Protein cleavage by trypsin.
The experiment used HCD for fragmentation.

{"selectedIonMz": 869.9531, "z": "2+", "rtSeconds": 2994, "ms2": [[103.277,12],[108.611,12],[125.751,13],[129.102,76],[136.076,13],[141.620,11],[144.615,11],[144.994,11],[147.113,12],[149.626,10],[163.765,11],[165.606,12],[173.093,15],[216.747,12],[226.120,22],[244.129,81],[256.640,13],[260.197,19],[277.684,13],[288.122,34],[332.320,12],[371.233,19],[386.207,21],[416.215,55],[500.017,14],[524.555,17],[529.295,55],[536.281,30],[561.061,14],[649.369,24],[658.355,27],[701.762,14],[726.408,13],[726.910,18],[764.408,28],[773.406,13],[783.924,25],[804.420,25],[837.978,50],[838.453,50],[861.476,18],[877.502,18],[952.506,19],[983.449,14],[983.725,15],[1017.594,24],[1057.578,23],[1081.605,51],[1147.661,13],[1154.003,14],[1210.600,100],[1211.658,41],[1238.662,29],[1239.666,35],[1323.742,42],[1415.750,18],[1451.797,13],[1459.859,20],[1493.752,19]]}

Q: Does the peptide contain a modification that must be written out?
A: The answer is yes: oxidation on M12.

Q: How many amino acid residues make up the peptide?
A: The peptide is 15 residues long.

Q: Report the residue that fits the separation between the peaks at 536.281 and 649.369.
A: Measured gap 113.088 versus residue mass 113.084: a match to leucine or isoleucine (L/I).

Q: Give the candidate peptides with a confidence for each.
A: TADKIEGFLDIM(ox)EIK - 0.99

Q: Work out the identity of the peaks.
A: y10 = 1210.60 | y1-H2O = 129.10 | b5 = 529.30 | b4 = 416.22 | b3 = 288.12 | y4 = 536.28 | b6 = 658.36 | y13++ = 783.92 | y5 = 649.37 | y2 = 260.20 | y3-H2O = 371.23 | y12++ isotope = 726.91 | b2 = 173.09 | y12++ = 726.41 | y12 = 1451.80 | y1 = 147.11

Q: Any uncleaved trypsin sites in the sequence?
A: The peptide has 1, after K4.

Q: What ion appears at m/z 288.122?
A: You are looking at b3 at m/z 288.122, which corresponds to the first 3 residues (TAD), charge 1+.

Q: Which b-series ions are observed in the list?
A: b2, b3, b4, b5 and b6.

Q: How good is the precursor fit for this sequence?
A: Since the calculated m/z is 869.9502, the error works out to +3.3 ppm.